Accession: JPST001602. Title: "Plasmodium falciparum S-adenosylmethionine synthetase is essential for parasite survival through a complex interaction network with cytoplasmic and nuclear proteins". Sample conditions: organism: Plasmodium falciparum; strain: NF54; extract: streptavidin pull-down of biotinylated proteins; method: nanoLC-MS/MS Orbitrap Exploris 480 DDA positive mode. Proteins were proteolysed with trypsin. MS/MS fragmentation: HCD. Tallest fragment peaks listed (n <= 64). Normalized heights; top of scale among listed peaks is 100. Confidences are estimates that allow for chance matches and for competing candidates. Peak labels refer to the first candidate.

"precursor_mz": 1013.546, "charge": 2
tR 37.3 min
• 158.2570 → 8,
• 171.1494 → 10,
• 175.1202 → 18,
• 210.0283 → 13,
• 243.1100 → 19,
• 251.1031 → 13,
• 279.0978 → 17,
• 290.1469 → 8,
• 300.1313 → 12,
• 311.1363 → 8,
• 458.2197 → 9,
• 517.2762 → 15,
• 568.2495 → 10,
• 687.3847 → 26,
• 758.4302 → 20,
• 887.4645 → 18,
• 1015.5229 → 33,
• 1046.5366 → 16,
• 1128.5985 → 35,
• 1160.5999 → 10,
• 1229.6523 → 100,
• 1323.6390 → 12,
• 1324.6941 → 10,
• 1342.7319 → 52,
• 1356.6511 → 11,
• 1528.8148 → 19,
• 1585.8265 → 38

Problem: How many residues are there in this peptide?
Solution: Peptide length = 18 residues.

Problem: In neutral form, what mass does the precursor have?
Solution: Using (m/z − 1.00728) × 2, the mass is 2025.077 Da.

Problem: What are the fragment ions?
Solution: 175.1202 y1+; 290.1469 y2+; 517.2762 y4+; 687.3847 y6+; 758.4302 y7+; 887.4645 y8+; 1015.5229 y9+; 1128.5985 y10+; 1229.6523 y11+; 1342.7319 y12+; 1528.8148 y13+; 1585.8265 y14+; 171.1494 a2+; 243.1100 internal NQ; 300.1313 internal NQG

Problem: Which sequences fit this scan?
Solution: VVNQGWITLQEAGINLDR [firm]

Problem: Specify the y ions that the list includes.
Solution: y1, y2, y4, y6, y7, y8, y9, y10, y11, y12, y13 and y14.

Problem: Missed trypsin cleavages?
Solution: No missed sites.